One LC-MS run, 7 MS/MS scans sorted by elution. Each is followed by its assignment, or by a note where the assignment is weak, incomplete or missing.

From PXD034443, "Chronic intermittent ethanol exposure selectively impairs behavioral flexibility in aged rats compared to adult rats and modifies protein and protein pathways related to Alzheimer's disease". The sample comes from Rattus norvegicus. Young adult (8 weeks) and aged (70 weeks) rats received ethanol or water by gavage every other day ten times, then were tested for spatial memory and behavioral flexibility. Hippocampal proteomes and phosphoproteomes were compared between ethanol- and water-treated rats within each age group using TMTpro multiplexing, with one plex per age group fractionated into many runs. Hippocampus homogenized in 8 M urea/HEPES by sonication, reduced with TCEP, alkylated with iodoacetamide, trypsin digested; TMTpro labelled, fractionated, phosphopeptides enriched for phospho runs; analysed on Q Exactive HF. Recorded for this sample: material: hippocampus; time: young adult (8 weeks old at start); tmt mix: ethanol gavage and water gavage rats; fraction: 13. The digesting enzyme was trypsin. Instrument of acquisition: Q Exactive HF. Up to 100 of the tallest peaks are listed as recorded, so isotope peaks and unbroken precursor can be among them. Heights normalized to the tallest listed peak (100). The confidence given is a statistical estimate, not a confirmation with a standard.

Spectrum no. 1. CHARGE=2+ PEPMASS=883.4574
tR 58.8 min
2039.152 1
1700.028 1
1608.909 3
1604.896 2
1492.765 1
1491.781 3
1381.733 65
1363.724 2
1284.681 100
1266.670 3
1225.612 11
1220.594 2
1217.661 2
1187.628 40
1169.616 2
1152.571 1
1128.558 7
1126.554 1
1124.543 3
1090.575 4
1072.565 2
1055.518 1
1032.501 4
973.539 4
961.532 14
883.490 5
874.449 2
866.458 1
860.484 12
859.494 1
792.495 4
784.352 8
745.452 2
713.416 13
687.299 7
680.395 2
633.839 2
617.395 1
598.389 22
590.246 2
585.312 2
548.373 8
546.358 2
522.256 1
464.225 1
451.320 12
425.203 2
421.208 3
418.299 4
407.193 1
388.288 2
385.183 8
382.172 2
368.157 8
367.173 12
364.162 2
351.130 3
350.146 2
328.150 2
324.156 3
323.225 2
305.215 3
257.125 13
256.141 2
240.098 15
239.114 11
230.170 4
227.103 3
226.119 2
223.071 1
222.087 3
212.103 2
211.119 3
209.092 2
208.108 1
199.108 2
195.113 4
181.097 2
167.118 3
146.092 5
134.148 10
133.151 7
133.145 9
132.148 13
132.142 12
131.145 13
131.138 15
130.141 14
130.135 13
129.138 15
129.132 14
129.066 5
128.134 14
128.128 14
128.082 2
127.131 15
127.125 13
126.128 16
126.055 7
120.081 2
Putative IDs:
1. QQQPPPETFDFK[+304.2071]: 99%
Ions assigned:
imm. F 120.081
reporter ion 126.128
reporter ion 127.125
reporter ion 127.131
reporter ion 128.128
reporter ion 128.134
reporter ion 129.132
reporter ion 129.138
reporter ion 130.135
reporter ion 130.141
reporter ion 131.138
reporter ion 131.145
reporter ion 132.142
reporter ion 132.148
reporter ion 133.145
reporter ion 133.151
reporter ion 134.148
internal PP-CO 167.118
internal PP 195.113
internal PE-CO 199.108
internal PE-H2O 209.092
internal QP 226.119
internal PE 227.103
b2-H2O 239.114
b2-NH3 240.098
b2 257.125
tag ion 305.215
internal PPE 324.156
internal PET 328.150
b3-H2O 367.173
b3-NH3 368.157
b3 385.183
internal PPPE 421.208
internal PPET 425.203
y1 451.320
b4-H2O 464.225
internal PPPET 522.256
y7-H2O(2+) 585.312
internal PETFD 590.246
y2 598.389
y8-H2O(2+) 633.839
internal PPETFD 687.299
y3 713.416
y4 860.484
prec-H2O(2+) 874.449
y5 961.532
y6-H2O 1072.565
y6 1090.575
y7-H2O 1169.616
y7 1187.628
y8-H2O 1266.670
y8 1284.681
y9-H2O 1363.724
y9 1381.733
y10-H2O 1491.781
y10-NH3 1492.765

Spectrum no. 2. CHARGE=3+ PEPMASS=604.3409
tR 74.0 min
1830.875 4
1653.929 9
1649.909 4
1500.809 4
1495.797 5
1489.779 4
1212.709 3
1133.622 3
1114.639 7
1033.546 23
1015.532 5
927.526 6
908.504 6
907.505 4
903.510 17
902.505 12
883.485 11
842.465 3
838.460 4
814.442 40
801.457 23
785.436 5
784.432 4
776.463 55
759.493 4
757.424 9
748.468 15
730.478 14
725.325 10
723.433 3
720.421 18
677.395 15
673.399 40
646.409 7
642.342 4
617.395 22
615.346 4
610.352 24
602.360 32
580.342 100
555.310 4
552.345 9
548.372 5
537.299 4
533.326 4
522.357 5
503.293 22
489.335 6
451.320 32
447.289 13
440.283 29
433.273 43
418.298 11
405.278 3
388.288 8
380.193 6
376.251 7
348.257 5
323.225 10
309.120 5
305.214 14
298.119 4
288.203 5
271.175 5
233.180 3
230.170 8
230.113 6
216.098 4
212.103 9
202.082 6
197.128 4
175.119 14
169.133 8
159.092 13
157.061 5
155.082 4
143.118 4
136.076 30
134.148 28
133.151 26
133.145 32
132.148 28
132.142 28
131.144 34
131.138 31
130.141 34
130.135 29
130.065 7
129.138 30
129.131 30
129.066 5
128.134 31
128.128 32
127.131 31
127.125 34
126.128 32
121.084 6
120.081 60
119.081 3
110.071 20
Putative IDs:
1. [+304.2071]-QFPVMTQAVSQIR at M+2: 99%
Ions assigned:
imm. F 120.081
imm. F isotope 121.084
reporter ion 126.128
reporter ion 127.125
reporter ion 127.131
reporter ion 128.128
reporter ion 128.134
reporter ion 129.131
reporter ion 129.138
reporter ion 130.135
reporter ion 130.141
reporter ion 131.138
reporter ion 131.144
reporter ion 132.142
reporter ion 132.148
reporter ion 133.145
reporter ion 133.151
reporter ion 134.148
internal PV-CO 169.133
y1 175.119
internal PV 197.128
internal TQ-H2O 212.103
internal SQ 216.098
internal TQ 230.113
y2-NH3 271.175
y2 288.203
tag ion 305.214
a1 405.278
b1 433.273
y4 503.293
a2 552.345
b2 580.342
y5 602.360
y6 673.399
b3 677.395
a4 748.468
b4 776.463
y7-NH3 784.432
y7-NH3 isotope 785.436
y7 801.457
y8 902.505
y8 isotope 903.510
b5 907.505
b5 isotope 908.504
y9-H2O 1015.532
y9 1033.546

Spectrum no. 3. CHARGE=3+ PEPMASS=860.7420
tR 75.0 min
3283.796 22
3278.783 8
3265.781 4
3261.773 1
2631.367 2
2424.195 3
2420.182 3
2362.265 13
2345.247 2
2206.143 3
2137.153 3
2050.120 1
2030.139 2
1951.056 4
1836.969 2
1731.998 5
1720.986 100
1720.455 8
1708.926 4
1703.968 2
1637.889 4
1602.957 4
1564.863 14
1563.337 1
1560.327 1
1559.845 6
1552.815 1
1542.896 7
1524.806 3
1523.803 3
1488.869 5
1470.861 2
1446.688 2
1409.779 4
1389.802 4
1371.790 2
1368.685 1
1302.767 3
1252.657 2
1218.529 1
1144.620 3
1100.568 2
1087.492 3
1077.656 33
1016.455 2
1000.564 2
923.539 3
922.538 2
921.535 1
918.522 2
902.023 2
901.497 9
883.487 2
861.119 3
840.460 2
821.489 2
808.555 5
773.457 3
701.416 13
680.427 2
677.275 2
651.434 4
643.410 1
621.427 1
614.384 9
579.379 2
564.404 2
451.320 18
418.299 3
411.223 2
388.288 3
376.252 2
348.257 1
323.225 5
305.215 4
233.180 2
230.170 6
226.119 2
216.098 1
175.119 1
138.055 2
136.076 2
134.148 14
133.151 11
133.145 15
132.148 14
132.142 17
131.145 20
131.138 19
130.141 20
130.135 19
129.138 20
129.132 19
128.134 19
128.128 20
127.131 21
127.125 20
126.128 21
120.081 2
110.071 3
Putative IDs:
1. ASSQSTDPLEAMAM[+15.9949]GSVEASYK[+304.2071]: 90%
2. ASSQSTDPLEAM[+15.9949]AMGSVEASYK[+304.2071]: 5%
The peaks do not settle the modification site.
Ions assigned (top candidate):
reporter ion 126.128
reporter ion 127.125
reporter ion 127.131
reporter ion 128.128
reporter ion 128.134
reporter ion 129.132
reporter ion 129.138
reporter ion 130.135
reporter ion 130.141
reporter ion 131.138
reporter ion 131.145
reporter ion 132.142
reporter ion 132.148
reporter ion 133.145
reporter ion 133.151
reporter ion 134.148
imm. Y 136.076
tag ion 305.215
y1 451.320
y2 614.384
b7 677.275
y3 701.416
y5-H2O 883.487
y5 901.497
y6 1000.564
b10 1016.455
b11 1087.492
y8 1144.620
b12 1218.529

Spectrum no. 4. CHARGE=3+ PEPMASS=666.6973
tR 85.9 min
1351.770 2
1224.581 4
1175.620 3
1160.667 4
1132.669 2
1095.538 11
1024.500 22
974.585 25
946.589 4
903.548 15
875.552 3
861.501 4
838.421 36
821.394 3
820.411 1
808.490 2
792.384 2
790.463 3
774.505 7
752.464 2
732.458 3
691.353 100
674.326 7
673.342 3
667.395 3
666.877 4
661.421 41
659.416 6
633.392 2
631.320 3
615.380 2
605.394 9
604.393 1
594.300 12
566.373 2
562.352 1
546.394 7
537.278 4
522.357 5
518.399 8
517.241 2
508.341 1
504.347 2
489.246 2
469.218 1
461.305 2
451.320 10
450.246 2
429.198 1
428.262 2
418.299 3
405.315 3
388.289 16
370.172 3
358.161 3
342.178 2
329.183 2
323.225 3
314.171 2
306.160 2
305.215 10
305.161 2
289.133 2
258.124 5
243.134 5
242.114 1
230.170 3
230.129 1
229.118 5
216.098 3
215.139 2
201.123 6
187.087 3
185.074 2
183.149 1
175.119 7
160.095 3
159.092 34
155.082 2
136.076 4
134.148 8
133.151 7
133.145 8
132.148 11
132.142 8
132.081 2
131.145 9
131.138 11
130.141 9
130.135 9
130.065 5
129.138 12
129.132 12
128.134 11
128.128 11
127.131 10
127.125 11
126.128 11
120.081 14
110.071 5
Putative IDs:
1. K[+304.2071]LDLEAWFPGSGAFR: 98%
Ions assigned:
imm. F 120.081
reporter ion 126.128
reporter ion 127.125
reporter ion 127.131
reporter ion 128.128
reporter ion 128.134
reporter ion 129.132
reporter ion 129.138
reporter ion 130.135
reporter ion 130.141
reporter ion 131.138
reporter ion 131.145
reporter ion 132.142
reporter ion 132.148
reporter ion 133.145
reporter ion 133.151
reporter ion 134.148
internal PG 155.082
imm. W 159.092
imm. W isotope 160.095
y1 175.119
internal LD-CO 201.123
internal LE-CO 215.139
internal SGA 216.098
internal LD 229.118
internal AW-CO 230.129
internal PGS 242.114
internal LE 243.134
internal AW 258.124
y2-NH3 305.161
tag ion 305.215
internal LEA 314.171
internal DLE 358.161
internal PGSGA 370.172
a1 405.315
internal DLEA 429.198
y4 450.246
internal PGSGAF 517.241
a2 518.399
y5 537.278
b2 546.394
y6 594.300
b3 661.421
y7-H2O 673.342
y7-NH3 674.326
y7 691.353
b4 774.505
y8-H2O 820.411
y8-NH3 821.394
y8 838.421
a5 875.552
b5 903.548
a6 946.589
b6 974.585
y9 1024.500
y10 1095.538
a7 1132.669
b7 1160.667
y11 1224.581

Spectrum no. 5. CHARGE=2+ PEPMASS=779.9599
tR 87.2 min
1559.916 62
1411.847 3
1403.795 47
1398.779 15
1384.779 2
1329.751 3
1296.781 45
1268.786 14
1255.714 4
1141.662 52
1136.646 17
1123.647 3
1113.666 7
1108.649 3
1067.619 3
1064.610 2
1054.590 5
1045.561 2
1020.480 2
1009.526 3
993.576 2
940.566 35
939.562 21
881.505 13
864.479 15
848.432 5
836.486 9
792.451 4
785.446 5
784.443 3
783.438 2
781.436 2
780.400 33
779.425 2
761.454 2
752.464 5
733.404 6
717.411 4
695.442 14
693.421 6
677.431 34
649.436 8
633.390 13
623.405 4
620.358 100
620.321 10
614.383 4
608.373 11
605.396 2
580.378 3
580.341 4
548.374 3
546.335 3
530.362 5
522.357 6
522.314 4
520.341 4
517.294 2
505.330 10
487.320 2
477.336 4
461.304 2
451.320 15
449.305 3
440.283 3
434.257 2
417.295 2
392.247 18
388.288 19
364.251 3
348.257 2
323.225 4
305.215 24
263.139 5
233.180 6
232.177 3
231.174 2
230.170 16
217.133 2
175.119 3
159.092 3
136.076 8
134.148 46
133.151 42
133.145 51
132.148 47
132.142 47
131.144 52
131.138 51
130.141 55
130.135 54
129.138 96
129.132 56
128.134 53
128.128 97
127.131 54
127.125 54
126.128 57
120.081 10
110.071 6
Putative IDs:
1. [+304.2071]-SLDPFK[+304.2071]PF: 99%
Ions assigned:
imm. F 120.081
reporter ion 126.128
reporter ion 127.125
reporter ion 127.131
reporter ion 128.128
reporter ion 128.134
reporter ion 129.132
reporter ion 129.138
reporter ion 130.135
reporter ion 130.141
reporter ion 131.138
reporter ion 131.144
reporter ion 132.142
reporter ion 132.148
reporter ion 133.145
reporter ion 133.151
reporter ion 134.148
y2 263.139
tag ion 305.215
a1 364.251
b1 392.247
a2 477.336
b2-H2O 487.320
b2 505.330
b3 620.358
y3-H2O 677.431
y3 695.442
b4 717.411
a5 836.486
b5 864.479
y5 939.562
y6 1054.590
a6 1268.786
b6 1296.781

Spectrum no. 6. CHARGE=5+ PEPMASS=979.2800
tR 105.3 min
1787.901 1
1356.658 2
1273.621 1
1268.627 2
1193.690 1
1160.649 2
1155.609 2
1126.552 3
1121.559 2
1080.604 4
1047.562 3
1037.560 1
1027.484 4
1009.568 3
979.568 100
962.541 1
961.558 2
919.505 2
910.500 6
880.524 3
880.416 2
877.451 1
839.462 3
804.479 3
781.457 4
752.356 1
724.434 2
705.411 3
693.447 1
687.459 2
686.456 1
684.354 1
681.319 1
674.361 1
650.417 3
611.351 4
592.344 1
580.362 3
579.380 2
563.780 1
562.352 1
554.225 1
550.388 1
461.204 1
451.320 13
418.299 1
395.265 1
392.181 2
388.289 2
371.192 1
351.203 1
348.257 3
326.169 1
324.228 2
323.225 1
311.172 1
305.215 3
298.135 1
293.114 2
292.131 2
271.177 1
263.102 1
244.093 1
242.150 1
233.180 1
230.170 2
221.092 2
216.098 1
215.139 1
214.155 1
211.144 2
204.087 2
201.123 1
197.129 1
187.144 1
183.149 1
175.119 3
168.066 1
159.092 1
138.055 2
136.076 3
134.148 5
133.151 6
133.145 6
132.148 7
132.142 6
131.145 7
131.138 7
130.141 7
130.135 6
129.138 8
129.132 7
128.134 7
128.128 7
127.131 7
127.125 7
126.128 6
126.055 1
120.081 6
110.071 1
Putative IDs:
1. [+304.2071]-AESLVDQIQELC[+57.0215]DTQDEVSQTLAGGVTN[+0.9840]GLDFDSEELEK[+304.2071]: 75%
2. [+304.2071]-AESLVDQIQELC[+57.0215]DTQDEVSQTLAGGVTNGLDFDSEELEK[+304.2071] at M+1: 5%
3. other: 20%
The extra dalton could be deamidation or an isotope peak.
Ions assigned (top candidate):
imm. F 120.081
reporter ion 126.128
reporter ion 127.125
reporter ion 127.131
reporter ion 128.128
reporter ion 128.134
reporter ion 129.132
reporter ion 129.138
reporter ion 130.135
reporter ion 130.141
reporter ion 131.138
reporter ion 131.145
reporter ion 132.142
reporter ion 132.148
reporter ion 133.145
reporter ion 133.151
reporter ion 134.148
internal LAG 242.150
tag ion 305.215
a1 348.257
internal IQE 371.192
y1 451.320
y2-H2O 562.352
y2 580.362
y3 693.447
b4 705.411
b5 804.479
b6 919.505
b7 1047.562
b8 1160.649

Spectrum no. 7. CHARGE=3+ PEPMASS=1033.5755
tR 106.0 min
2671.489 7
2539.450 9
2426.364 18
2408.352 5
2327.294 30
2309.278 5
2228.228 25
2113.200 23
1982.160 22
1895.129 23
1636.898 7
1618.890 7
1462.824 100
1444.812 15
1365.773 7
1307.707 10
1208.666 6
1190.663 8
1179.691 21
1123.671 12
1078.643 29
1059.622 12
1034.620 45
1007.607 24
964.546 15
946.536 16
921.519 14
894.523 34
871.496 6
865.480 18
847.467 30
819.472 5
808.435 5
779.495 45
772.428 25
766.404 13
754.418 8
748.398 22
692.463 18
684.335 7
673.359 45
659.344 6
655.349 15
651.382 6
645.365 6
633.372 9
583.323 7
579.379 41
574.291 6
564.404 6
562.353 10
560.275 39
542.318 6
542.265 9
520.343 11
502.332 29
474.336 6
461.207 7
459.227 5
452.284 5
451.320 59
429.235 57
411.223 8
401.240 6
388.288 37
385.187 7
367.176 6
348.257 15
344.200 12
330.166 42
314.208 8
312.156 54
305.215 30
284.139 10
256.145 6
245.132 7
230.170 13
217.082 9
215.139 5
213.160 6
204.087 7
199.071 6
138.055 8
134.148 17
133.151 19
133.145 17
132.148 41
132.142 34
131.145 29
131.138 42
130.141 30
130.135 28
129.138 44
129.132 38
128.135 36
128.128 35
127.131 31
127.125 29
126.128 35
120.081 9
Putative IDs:
1. DTLVMLVVDMSK[+304.2071]PWTALDSLQK[+304.2071]: 99%
Ions assigned:
reporter ion 126.128
reporter ion 127.125
reporter ion 127.131
reporter ion 128.128
reporter ion 128.135
reporter ion 129.132
reporter ion 129.138
reporter ion 130.135
reporter ion 130.141
reporter ion 131.138
reporter ion 131.145
reporter ion 132.142
reporter ion 132.148
reporter ion 133.145
reporter ion 133.151
reporter ion 134.148
b2-H2O 199.071
internal LV 213.160
internal TL 215.139
b2 217.082
internal ML 245.132
internal PW-CO 256.145
internal PW 284.139
tag ion 305.215
b3-H2O 312.156
internal TLV 314.208
b3 330.166
internal LVM 344.200
internal PWT-H2O 367.176
internal PWT 385.187
a4 401.240
b4-H2O 411.223
b4 429.235
y1 451.320
internal SK[+304.2071]-H2O 502.332
internal SK[+304.2071] 520.343
b5-H2O 542.265
b5 560.275
y2-NH3 562.353
y2 579.379
internal MSK[+304.2071]-H2O 633.372
a6 645.365
internal MSK[+304.2071] 651.382
b6-H2O 655.349
b6 673.359
internal PWTALD 684.335
y3 692.463
b7-H2O 754.418
b7 772.428
y4 779.495
b8 871.496
y5 894.523
y6 1007.607
y7 1078.643
y8 1179.691
y9 1365.773
y10-H2O 1444.812
y10 1462.824
b12-H2O 1618.890
b12 1636.898
y11 1895.129
y12 1982.160
y13 2113.200
y14 2228.228
y15-H2O 2309.278
y15 2327.294
y16-H2O 2408.352
y16 2426.364
y17 2539.450